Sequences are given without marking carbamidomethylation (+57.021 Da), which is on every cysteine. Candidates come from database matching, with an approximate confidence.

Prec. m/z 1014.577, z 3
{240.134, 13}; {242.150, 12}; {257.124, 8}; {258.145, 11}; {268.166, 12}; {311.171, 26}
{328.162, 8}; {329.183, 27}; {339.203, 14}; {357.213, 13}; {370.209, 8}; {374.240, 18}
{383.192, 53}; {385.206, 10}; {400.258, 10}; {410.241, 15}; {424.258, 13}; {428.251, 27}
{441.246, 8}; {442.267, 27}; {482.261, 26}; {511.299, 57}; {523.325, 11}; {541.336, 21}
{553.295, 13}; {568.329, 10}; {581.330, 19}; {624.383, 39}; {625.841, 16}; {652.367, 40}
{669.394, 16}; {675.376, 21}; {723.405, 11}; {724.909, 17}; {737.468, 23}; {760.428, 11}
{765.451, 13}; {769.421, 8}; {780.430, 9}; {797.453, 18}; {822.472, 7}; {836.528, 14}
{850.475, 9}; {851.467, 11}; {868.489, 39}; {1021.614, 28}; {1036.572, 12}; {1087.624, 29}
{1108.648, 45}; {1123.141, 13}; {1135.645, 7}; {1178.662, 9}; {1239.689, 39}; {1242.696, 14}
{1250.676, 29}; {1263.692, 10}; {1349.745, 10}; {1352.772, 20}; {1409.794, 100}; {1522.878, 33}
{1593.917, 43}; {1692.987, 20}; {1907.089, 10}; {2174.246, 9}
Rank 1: VGVTALQQAPAVDVVAIGLMSGQVIIHNIK
ID confidence: confident
Modifications: none; Chemical formula: C136H233N37O39S; Bonds covered: 22 of 29; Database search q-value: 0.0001; Organism: Homo sapiens; Residues whose order the peaks leave open: V1-T4, P10-A11, G22-Q23, N28-K30
Identified fragments:
mz,ion
1409.794,y13
511.299,y4
383.192,internal-PAVD
1108.648,y10
1593.917,y15
652.367,b7-NH3
868.489,b9
1239.689,y11
624.383,y5
1522.878,y14
1087.624,y21^2
1250.676,b13
1021.614,y9
329.183,internal-GVTA
428.251,b5
482.261,internal-PAVDV
737.468,y6
541.336,b6
1692.987,y16
1352.772,y12
581.330,internal-PAVDVV
374.240,y3
797.453,b8
669.394,b7
410.241,b5-H2O
1242.696,y24-NH3^2
339.203,b4-H2O
836.528,y7
240.134,internal-APA
1123.141,y22^2
357.213,b4
268.166,internal-PAV
1036.572,b11
242.150,internal-LQ
851.467,b9-NH3
523.325,b6-H2O
258.145,internal-GVT
1907.089,y18
1349.745,b14
385.206,internal-AVDV
400.258,a5
1178.662,y23-NH3^2
780.430,b8-NH3
2174.246,y21
850.475,b9-H2O
257.124,internal-QQ
328.162,internal-QQA
441.246,internal-ALQQ
370.209,internal-LQQ
1135.645,b12

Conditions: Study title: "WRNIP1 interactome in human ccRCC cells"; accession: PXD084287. Sample origin: Homo sapiens. Protease: trypsin. Acquired on Q Exactive HF with HCD.